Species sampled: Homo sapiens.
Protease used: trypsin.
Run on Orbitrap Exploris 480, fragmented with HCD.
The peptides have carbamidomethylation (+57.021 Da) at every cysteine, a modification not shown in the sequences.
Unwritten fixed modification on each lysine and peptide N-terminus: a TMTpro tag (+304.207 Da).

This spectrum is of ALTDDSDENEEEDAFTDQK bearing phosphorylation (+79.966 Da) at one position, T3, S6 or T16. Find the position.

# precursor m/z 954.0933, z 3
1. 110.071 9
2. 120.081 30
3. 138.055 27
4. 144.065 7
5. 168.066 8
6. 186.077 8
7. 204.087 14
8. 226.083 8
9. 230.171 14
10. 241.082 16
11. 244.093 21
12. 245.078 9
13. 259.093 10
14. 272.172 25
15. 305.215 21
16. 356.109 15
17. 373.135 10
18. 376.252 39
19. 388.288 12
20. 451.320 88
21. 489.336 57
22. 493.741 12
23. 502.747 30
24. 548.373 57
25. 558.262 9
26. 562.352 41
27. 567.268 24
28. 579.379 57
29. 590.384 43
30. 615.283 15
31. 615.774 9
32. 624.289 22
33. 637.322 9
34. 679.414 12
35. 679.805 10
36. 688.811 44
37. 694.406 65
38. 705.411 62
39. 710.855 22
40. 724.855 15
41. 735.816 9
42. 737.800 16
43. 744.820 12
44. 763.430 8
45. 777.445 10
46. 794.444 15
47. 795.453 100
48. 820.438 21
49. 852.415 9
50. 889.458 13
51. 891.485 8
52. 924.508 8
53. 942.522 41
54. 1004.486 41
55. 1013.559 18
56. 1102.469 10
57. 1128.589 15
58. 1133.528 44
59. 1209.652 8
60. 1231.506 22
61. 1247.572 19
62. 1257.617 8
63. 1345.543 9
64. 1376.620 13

The residue carrying it is S6: ALTDDS[+79.9663]DENEEEDAFTDQK. The ions b3 at 590.384, b4 at 705.411 and b5 at 820.438 fit S6 and not T3. y4 at 795.453, y5 at 942.522 and b8 at 1231.506 will fit S6 but will not fit T16.

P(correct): 99%
Peak annotations:
imm F 120.081
int. EN-H2O 226.083
int. EE-H2O 241.082
int. EN 244.093
int. DE 245.078
int. EE 259.093
intact tag 305.215
int. ENE 373.135
b1 376.252
y1 451.320
b2 489.336
y2-NH3 562.352
y2 579.379
b3 590.384
y3 694.406
b4 705.411
y4-H2O 777.445
y4 795.453
b5 820.438
b6-H3PO4 889.458
y5-H2O 924.508
y5 942.522
b7-H3PO4 1004.486
y6 1013.559
b7 1102.469
y7 1128.589
b8-H3PO4 1133.528
b8 1231.506
b9-H3PO4 1247.572
b9 1345.543
b10-H3PO4 1376.620